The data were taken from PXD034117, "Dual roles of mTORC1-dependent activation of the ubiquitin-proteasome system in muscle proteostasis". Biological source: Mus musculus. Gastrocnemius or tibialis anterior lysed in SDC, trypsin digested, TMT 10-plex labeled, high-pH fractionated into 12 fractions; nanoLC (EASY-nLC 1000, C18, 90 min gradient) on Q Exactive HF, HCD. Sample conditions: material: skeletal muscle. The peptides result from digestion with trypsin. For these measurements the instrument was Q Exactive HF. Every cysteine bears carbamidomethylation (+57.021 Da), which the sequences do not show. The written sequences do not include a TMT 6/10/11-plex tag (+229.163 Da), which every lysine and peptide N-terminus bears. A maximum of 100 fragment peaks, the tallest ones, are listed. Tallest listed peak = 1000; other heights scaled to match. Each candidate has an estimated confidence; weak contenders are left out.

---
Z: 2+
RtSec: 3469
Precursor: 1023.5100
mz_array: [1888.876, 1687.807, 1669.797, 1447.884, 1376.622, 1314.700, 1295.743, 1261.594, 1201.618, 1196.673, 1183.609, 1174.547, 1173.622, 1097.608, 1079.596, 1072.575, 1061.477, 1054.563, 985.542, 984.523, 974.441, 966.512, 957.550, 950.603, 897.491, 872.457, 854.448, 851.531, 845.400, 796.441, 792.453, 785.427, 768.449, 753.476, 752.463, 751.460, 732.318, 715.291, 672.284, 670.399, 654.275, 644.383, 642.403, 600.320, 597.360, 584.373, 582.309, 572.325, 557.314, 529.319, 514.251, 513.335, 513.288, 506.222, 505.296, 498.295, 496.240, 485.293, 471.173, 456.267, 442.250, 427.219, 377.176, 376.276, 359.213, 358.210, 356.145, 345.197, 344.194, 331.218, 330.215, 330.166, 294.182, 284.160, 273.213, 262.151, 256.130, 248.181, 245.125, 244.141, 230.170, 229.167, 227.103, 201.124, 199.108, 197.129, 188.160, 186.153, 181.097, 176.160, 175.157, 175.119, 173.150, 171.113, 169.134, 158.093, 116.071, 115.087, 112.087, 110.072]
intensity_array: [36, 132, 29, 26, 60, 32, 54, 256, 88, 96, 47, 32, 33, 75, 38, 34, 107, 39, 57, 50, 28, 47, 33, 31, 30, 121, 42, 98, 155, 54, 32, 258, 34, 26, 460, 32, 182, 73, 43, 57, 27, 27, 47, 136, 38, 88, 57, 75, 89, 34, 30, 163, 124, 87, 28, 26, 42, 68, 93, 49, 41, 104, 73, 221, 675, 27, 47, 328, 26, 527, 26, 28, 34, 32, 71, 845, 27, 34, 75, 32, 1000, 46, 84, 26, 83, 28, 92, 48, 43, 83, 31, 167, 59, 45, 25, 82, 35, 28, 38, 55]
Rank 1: EPTLDSISELPEEDSR
Match probability: 99%
PTMs: only the fixed ones | Calculated monoisotopic mass: 2045.0003 Da | Precursor mass error: +2.5 ppm | Share of listed intensity explained: 64% | Protein: Obscurin (Obscn, A2AAJ9) | Protein's organism: Mus musculus | Precursor neutral mass: 2045.005 Da | Stretches of unproven order: P11-E12
What each peak is: intact tag (230.170), y2 (262.151), b1 (359.213), a1 (331.218), b5 (785.427), y11 (1261.594), y6 (732.318), y1 (175.119), y7 (845.400), y15 (1687.807), b6 (872.457), y9 (1061.477), int. PTLD (427.219), int. PEED (471.173), b3 (557.314), b9 (1201.618), y4 (506.222), int. PE (227.103), int. PT (199.108), y1-NH3 (158.093), y2-NH3 (245.125), y6-NH3 (715.291), y3 (377.176), y12 (1376.622), b4 (670.399), b7 (985.542), b2 (456.267), int. PEE (356.145), b9-H2O (1183.609), a4 (642.403), int. PT-CO (171.113), int. PT-H2O (181.097), b6-H2O (854.448), b8-H2O (1054.563), imm R-NH3 (112.087), a3 (529.319), b8 (1072.575), a9 (1173.622), a7 (957.550), y2-H2O (244.141), b10 (1314.700), int. PTLDS (514.251), y15-H2O (1669.797), y8 (974.441), int. TLD (330.166), int. SI (201.124)
Another precursor seems to contribute: DPASPVTSLVVPAAHK (2+, m/z 1024.11): y1 (376.276), b2 (442.250), b3 (513.288), y2 (513.335), y3 (584.373), b4 (600.320), y5 (752.463), b6 (796.441), y6 (851.531), b7 (897.491), y7 (950.603), b8 (984.523), b9 (1097.608), b10 (1196.673), b11 (1295.743), y12 (1447.884)